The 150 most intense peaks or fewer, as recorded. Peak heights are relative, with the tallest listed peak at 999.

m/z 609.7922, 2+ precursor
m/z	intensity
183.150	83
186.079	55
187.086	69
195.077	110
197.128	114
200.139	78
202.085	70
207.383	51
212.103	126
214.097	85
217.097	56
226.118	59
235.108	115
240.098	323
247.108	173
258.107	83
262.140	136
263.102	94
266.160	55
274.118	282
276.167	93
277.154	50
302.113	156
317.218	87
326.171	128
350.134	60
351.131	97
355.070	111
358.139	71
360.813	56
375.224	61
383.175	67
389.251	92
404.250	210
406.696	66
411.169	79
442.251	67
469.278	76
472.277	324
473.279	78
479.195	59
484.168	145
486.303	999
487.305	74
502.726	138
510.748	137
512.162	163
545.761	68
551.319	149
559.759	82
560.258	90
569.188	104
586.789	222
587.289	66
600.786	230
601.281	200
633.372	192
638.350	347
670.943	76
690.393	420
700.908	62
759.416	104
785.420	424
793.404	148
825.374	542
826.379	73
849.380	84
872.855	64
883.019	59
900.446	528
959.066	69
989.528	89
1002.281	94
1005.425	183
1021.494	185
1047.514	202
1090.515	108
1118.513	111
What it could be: {"GNFDFSFSGLK": 0.99}
Mods: none
Chemical formula: C57H79N13O17
Theoretical neutral mass: 1217.5717 Da
Precursor error: -1.5 ppm
Explained intensity: 21%
Cleavages seen: 7 of 10
Organism: Chlorobaculum tepidum
Neutral mass: 1217.570 Da
Explained peaks: {"900.446": "y8", "785.420": "y7", "638.350": "y6", "600.786": "parent-18^2", "404.250": "y4", "1047.514": "y9", "302.113": "b3-17", "551.319": "y5", "317.218": "y3", "350.134": "DFS internal"}

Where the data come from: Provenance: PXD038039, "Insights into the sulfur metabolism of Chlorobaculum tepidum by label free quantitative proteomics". organism=Chlorobaculum tepidum TLS. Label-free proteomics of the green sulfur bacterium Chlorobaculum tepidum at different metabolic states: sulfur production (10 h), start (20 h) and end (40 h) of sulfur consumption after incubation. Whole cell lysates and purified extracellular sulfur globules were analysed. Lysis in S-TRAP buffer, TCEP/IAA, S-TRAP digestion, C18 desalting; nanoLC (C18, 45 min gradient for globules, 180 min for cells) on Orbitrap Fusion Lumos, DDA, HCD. Sample conditions: material: whole cell lysate; time: 20 hours post incubation. The digestion used trypsin. Fragmented by HCD.